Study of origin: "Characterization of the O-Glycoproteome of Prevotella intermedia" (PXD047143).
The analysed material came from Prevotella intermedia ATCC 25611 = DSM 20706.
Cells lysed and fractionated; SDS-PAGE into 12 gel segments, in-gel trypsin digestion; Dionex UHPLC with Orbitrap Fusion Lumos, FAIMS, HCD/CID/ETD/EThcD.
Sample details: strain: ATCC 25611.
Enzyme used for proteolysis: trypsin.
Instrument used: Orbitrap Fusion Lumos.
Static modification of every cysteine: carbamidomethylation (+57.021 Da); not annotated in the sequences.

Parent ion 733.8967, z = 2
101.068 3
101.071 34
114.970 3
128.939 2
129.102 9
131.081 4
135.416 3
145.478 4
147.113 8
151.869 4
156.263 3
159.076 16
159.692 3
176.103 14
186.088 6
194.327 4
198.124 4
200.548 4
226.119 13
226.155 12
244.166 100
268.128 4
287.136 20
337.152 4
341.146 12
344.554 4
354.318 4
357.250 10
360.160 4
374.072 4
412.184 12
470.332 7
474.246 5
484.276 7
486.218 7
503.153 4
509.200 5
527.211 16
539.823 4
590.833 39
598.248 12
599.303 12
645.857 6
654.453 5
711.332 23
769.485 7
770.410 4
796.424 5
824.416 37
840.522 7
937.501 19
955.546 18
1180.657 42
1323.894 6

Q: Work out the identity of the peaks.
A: 244.166 = y2, 1180.657 = y11, 590.833 = y11^2, 101.071 = Imm-Q, 287.136 = b3, 955.546 = y9, 527.211 = int PQDAN(deam), 159.076 = b2, 226.119 = int QP, 341.146 = int PQD, 598.248 = int PQDAN(deam)A, 226.155 = y2-H2O, 412.184 = int PQDA, 357.250 = y3, 129.102 = y1-H2O, 147.113 = y1, 769.485 = y7, 470.332 = y4, 840.522 = y8, 645.857 = y12-H2O^2, 186.088 = int GQ, 654.453 = y6, 131.081 = a2, 198.124 = int QP-CO

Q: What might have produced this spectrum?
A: TGQPQDAN(deam)AILIPK - firm

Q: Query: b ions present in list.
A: b2 and b3.

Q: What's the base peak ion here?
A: The ion y2 accounts for m/z 244.166: the last 2 residues (PK), charge 1+.

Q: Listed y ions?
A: y1, y2, y3, y4, y6, y7, y8, y9 and y11.